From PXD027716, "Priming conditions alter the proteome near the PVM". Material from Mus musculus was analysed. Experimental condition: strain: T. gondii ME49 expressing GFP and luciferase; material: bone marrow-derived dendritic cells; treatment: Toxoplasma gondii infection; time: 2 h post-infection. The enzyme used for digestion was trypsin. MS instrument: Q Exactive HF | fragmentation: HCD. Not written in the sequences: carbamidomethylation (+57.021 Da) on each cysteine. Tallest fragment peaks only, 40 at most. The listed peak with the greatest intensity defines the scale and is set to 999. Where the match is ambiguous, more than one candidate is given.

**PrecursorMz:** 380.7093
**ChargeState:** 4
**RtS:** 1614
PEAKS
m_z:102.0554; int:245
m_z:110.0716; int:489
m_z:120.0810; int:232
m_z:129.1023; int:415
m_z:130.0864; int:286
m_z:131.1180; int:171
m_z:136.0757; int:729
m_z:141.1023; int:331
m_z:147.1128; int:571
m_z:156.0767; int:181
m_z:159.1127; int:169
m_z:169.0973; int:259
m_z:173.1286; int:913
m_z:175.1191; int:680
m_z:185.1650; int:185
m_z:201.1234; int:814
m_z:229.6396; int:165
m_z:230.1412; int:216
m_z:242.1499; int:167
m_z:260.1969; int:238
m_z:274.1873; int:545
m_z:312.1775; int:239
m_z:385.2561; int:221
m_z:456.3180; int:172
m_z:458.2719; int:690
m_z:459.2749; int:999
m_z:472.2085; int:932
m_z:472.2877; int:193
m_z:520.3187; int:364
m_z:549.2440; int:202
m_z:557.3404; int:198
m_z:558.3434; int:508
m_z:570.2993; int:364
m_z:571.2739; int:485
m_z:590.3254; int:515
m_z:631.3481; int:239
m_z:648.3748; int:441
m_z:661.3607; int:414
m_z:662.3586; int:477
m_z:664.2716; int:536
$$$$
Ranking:
* KLHASVEALVCHR [90%]
Elemental formula: C65H110N22O18S | Explained intensity: 19% | Cleavages seen: 4 of 12 | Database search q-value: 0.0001 | From protein: Sorting nexin-2 (Snx2, Q9CWK8) | Protein positions: 322-334 | Protein's organism: Mus musculus | Observed mass: 1518.808 Da | Residues the ladder does not order: K1-L9
Fragment assignments:
y1 +R: 175.1191
y2 +H: 312.1775
y3 +C: 472.2085
y4 +V: 571.2739
immonium E: 102.0554
immonium H: 110.0716